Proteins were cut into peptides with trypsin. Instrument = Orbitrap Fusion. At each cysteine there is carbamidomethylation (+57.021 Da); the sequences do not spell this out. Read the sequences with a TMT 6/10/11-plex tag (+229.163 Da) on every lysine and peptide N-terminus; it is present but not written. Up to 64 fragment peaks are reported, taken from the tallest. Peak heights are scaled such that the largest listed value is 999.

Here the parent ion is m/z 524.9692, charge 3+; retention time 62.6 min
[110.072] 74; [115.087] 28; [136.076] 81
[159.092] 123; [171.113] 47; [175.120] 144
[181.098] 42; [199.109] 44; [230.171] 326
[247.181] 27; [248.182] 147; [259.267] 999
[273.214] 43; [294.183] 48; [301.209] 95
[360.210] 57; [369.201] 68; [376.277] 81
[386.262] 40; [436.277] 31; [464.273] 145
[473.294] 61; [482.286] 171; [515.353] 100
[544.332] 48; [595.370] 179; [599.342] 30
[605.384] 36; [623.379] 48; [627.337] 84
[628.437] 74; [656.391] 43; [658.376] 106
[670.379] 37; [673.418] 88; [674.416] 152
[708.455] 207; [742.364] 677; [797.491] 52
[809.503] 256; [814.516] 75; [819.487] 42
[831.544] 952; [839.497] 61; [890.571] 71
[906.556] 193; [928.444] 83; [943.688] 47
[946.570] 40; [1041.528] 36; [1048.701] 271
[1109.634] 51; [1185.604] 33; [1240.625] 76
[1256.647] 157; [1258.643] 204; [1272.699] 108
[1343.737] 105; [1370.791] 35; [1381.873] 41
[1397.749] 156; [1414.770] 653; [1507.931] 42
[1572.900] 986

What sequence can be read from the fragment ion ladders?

The neutral mass is 1571.886 Da for the 3+ precursor at m/z 524.9692.

Reading from the C-terminal end, the y series starts at water plus a proton (19.018):
y1 175.120: +156.102 = R
y 831.544: +656.424 = an unassigned stretch
y 946.570: +115.026 = D
y 1109.634: +163.064 = Y
y 1272.699: +163.065 = Y
From the last y ion up to MH+: 300.19 = A with the terminal +229.16

b series from the N-terminal end, starting value H+ (1.007):
b1 301.209: +300.202 = A with the terminal +229.16
b2 464.273: +163.064 = Y
b3 627.337: +163.064 = Y
b4 742.364: +115.027 = D
b5 928.444: +186.080 = W
b6 1041.528: +113.084 = L/I
Mass difference, last b ion to MH+ minus H2O: 513.35 = possibly K(+229.16) + R

Between the cleavages of b 1041.528 and y 175.120, by the precursor mass: 357.25 = K(+229.16)

The match is AYYDWLKR (calculated mass 1571.887 Da). Caveat: nothing in these steps tells L from I.

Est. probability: 0.99
Assigned peaks:
immonium Y	136.076
immonium W	159.092
y1+	175.120
cleaved tag	230.171
a1+	273.214
b1+	301.209
a2+	436.277
b2+	464.273
y2-NH3+	515.353
a3+	599.342
b3+	627.337
y3-NH3+	628.437
b4+	742.364
y4-NH3+	814.516
y4+	831.544
b5+	928.444
y5+	946.570
b6+	1041.528
y6+	1109.634
y7+	1272.699
parent+	1572.900